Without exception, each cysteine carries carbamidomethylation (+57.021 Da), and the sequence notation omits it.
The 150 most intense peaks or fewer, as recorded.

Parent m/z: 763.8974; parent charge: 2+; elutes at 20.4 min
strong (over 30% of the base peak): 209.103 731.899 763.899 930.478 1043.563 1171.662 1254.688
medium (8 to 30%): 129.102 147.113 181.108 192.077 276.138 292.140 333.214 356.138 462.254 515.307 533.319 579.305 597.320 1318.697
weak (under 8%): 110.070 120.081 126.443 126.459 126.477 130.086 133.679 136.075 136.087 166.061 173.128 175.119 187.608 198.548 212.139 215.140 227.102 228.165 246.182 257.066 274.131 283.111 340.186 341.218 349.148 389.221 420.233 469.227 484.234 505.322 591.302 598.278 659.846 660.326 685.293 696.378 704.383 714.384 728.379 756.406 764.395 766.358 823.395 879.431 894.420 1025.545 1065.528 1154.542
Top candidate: AHM(ox)KLPELEESVK (high)
Elemental formula: C66H111N17O22S; Calculated monoisotopic mass: 1525.7810 Da; Precursor error: -0.5 ppm; Share of listed intensity explained: 83%; Observed mass: 1525.780 Da; Residues the ladder does not order: P6-E7
Peak labels: [(147.113, "y1"), (246.182, "y2"), (333.214, "y3"), (462.254, "y4"), (591.302, "y5"), (704.383, "y6"), (930.478, "y8"), (1043.563, "y9"), (1171.662, "y10"), (1318.697, "y11"), (659.846, "y11++"), (728.379, "y12++"), (209.103, "b2"), (356.138, "b3"), (484.234, "b4"), (597.320, "b5"), (1065.528, "b9"), (129.102, "y1-H2O"), (130.086, "y1-NH3"), (1025.545, "y9-H2O"), (1254.688, "y11-CH4SO"), (696.378, "y12-CH4SO++"), (292.140, "b3-CH4SO"), (420.233, "b4-CH4SO"), (533.319, "b5-CH4SO"), (579.305, "b5-H2O"), (181.108, "a2"), (731.899, "parent-CH4SO++"), (763.899, "parent++"), (227.102, "PE internal"), (276.138, "M(ox)K internal"), (340.186, "LPE internal"), (389.221, "M(ox)KL internal"), (469.227, "PELE internal"), (110.070, "immonium H"), (764.395, "parent++ isotope")]

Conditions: The biological source of the sample is Sordaria macrospora. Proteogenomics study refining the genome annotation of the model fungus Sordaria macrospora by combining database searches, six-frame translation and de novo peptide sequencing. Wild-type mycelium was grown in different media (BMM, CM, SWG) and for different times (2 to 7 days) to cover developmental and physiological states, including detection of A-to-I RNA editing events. Recorded for this sample: strain: R19027 (wild type); genotype: wild type; genome: PRJNA391581; material: mycelium; time: 7 days; medium: BMM liquid medium; method: trypsin digestion, pH 8. Proteolysis was carried out with trypsin.